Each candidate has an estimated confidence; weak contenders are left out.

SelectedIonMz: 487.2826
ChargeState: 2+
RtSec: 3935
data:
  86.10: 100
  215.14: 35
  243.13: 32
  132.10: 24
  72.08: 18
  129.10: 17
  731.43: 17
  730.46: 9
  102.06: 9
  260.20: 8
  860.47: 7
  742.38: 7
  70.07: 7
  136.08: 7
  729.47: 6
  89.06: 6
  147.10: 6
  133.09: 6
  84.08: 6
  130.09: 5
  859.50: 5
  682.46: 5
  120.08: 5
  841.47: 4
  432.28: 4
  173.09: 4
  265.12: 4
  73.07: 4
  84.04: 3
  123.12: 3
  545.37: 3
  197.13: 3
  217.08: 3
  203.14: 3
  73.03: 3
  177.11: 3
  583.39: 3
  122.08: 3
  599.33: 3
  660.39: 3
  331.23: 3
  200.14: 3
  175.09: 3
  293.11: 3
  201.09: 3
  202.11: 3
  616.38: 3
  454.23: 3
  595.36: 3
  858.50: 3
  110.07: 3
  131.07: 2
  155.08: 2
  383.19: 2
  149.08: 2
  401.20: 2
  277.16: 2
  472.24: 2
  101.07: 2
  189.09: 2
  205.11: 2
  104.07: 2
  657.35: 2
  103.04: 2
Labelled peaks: 84.04 Imm-E-H2O, 84.08 Imm-K-NH3, 86.10 Imm-L/I, 102.06 Imm-E, 132.10 y1+, 155.08 int(TA-H2O), 173.09 int(TA), 200.14 int(AK), 201.09 int(EA), 215.14 a2+, 243.13 b2+, 260.20 y2+, 331.23 y3+, 401.20 int(ADIT), 432.28 y4+, 545.37 y5+, 660.39 y6+, 731.43 y7+, 860.47 y8+
Proposed peptide: LEADITAKL, almost certain
Theoretical neutral mass: 972.5492 Da | Mass error: +1.5 ppm | Cleavages seen: 8 of 8 | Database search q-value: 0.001 | Taxon: Homo sapiens | Precursor neutral mass: 972.551 Da

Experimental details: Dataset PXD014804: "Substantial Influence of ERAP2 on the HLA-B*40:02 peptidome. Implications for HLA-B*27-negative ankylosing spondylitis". The sample analysed here came from Homo sapiens. Sample details: strain: HMy2.C1R transfected with HLA-B*40:02; material: B lymphoblastoid cells; extract: HLA class I-bound peptides (W6/32 immunoaffinity, acid elution). There was no protease digestion in this experiment. Instrument used: Q Exactive. Fragmentation used: HCD.